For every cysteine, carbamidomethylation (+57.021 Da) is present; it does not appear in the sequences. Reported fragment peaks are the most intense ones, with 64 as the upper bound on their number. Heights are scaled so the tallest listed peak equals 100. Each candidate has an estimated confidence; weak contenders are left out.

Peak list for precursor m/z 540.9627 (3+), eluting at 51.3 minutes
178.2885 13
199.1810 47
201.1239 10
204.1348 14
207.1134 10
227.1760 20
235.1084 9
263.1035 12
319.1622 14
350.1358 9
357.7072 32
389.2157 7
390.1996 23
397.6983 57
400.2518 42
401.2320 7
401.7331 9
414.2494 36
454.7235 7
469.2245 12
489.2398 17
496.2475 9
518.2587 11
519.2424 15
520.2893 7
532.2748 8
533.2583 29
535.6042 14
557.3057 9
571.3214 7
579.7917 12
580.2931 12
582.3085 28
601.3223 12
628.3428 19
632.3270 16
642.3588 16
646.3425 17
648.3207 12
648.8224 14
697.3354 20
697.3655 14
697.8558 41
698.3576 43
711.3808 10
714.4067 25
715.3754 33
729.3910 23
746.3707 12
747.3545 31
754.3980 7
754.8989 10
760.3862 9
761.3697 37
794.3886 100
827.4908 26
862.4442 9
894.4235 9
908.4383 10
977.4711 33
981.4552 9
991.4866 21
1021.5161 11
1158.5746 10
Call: LIVHHNLPDLMYR, probability 0.99
Modifications: none
Molecular formula: C74H117N21O18S
Error: +3.5 ppm
Bonds covered: 10 of 12
From protein: Inducible lysine decarboxylase (cadA, P0A9H4)
Residues: 596-608
Species: Escherichia coli
Precursor neutral mass: 1619.866 Da
Annotation: [(199.1810, "a2"), (227.1760, "b2"), (357.7072, "b6++"), (397.6983, "y6++"), (414.2494, "b7++"), (469.2245, "y3"), (520.2893, "b9++"), (579.7917, "y9++"), (580.2931, "y9++ M+1"), (582.3085, "y4"), (648.3207, "y10++"), (648.8224, "y10++ M+1"), (697.3354, "y5"), (697.8558, "y11++"), (698.3576, "y11++ M+1"), (714.4067, "b6"), (715.3754, "b12-NH3++"), (754.3980, "y12++"), (754.8989, "y12++ M+1"), (794.3886, "y6"), (827.4908, "b7"), (1021.5161, "y8"), (1158.5746, "y9")]

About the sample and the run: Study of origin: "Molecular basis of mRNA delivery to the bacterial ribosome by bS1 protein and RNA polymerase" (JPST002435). Sample source (organism): Escherichia coli. Sample conditions: fraction: peptide SEC fraction 10. Digestion of the proteins employed trypsin. Fragmentation by HCD; spectra measured on Orbitrap Fusion Lumos.